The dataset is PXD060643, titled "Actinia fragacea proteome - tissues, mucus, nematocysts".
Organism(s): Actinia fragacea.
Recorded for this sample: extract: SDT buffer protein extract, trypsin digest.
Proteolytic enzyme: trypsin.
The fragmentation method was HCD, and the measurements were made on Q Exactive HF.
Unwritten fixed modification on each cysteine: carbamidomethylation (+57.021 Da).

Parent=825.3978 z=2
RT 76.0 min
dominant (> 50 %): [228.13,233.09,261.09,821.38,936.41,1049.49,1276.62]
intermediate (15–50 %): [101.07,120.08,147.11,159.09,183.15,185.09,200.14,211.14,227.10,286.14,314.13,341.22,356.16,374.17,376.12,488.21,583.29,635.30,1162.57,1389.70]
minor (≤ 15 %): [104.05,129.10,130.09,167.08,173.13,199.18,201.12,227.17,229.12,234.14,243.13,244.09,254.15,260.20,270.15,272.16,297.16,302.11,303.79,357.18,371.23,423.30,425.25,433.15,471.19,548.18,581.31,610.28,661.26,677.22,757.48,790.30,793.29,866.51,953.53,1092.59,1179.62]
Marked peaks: 147.11 = y1 +K, 260.20 = y2 +I, 635.30 = y5 +MDE, 821.38 = y6 +W, 936.41 = y7 +D, 1049.49 = y8 +I, 1162.57 = y9 +I, 1276.62 = y10 +N, 1389.70 = y11 +I, 261.09 = b2 +EM, 374.17 = b3 +I, 488.21 = b4 +N, 129.10 = y1-H2O, 130.09 = y1-NH3, 371.23 = y3-H2O, 356.16 = b3-H2O, 471.19 = b4-NH3, 583.29 = b5-H2O, 233.09 = a2, 199.18 = internal II-CO, 200.14 = internal IN-CO, 201.12 = internal ID-CO, 227.17 = internal II, 228.13 = internal IN, 229.12 = internal ID, 243.13 = internal EI, 302.11 = internal DW, 341.22 = internal INI, 376.12 = internal MDE, 433.15 = internal DWM, 548.18 = internal DWMD, 104.05 = M immonium, 159.09 = W immonium
Sequences that fit:
1. EMINIIDWMDEIK (0.99)
Mods: none; Mass error: -1.8 ppm; Cleavages seen: 9 of 12; Source protein: Spectrin beta chain (LOC116290061, A0A6P8HCV3); Location: 573-585; Specificity: one end was not made by the enzyme